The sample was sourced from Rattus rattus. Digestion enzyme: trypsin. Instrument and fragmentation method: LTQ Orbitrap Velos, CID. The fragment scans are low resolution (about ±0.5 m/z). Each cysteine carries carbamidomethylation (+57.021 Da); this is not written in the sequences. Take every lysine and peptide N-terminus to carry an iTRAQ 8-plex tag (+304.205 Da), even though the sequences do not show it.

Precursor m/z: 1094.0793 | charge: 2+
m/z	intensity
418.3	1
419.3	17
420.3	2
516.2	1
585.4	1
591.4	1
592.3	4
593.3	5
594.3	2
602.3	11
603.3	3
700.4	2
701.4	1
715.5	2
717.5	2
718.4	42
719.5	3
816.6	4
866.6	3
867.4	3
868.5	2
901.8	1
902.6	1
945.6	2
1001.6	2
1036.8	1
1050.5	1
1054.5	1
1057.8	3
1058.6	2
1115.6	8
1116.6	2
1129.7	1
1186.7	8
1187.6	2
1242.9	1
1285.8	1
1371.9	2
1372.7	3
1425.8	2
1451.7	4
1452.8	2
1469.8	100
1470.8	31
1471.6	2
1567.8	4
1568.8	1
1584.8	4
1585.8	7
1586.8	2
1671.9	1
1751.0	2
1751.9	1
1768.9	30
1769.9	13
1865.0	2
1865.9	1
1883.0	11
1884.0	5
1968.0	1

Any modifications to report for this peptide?
No, there is none to report.

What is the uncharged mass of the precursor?
The value is 2186.144 Da, the product of (m/z − 1.00728) and 2.

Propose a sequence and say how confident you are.
NPSDPSVAGLETIPTATGR [99%]

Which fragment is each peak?
419.3 → b(1)
420.3 → b(1) isotope
602.3 → y(6)
603.3 → b(3)
718.4 → b(4)
719.5 → b(4) isotope
816.6 → y(8)
945.6 → y(9)
1001.6 → b(7)
1115.6 → y(11)
1116.6 → y(11) isotope
1186.7 → y(12)
1187.6 → y(12) isotope
1372.7 → y(14)
1451.7 → y(15)-H2O
1469.8 → y(15)
1470.8 → y(15) isotope
1584.8 → y(16)
1585.8 → b(13)
1586.8 → b(13) isotope
1751.0 → y(18)-H2O
1768.9 → y(18)
1769.9 → y(18) isotope

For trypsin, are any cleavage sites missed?
There are none.

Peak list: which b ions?
b1, b3, b4, b7 and b13.